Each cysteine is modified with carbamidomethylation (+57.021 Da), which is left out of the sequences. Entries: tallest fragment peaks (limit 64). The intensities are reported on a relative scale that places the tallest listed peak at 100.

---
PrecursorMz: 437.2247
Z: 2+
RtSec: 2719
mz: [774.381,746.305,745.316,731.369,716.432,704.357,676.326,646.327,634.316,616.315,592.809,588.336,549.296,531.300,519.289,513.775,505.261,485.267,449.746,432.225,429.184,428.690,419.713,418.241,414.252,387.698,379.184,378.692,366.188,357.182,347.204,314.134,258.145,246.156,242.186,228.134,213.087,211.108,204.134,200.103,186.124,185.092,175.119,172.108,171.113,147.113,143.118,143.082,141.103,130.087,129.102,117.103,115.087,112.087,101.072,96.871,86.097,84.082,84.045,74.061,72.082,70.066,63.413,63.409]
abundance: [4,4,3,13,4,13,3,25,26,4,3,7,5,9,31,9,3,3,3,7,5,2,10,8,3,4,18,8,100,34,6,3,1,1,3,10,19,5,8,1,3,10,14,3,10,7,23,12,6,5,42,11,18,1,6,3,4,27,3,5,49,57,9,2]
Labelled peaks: 175.119 (y1 +R); 246.156 (y2 +A); 347.204 (y3 +T); 418.241 (y4 +A); 519.289 (y5 +T); 634.316 (y6 +D); 731.369 (y7 +P); 366.188 (y7^2); 143.082 (b2 +AA); 357.182 (y7-H2O^2); 115.087 (a2); 185.092 (int(PD-CO)); 213.087 (int(PD)); 314.134 (int(PDT)); 70.066 (P immonium); 74.061 (T immonium); 112.087 (R-NH3 immonium)
Candidates, best first:
1. AAPDTATAR (prob. 0.99)
Calculated mass: 872.4352 Da; Explained intensity: 47%; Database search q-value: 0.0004; Measured neutral mass: 872.435 Da; Order taken from the database: none

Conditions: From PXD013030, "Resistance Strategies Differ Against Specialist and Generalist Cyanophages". Sample conditions: organism: Synechococcus; treatment: cyanophage infection. Enzymatic digestion was performed using trypsin. Instrument used: Q Exactive. Fragmentation used: HCD.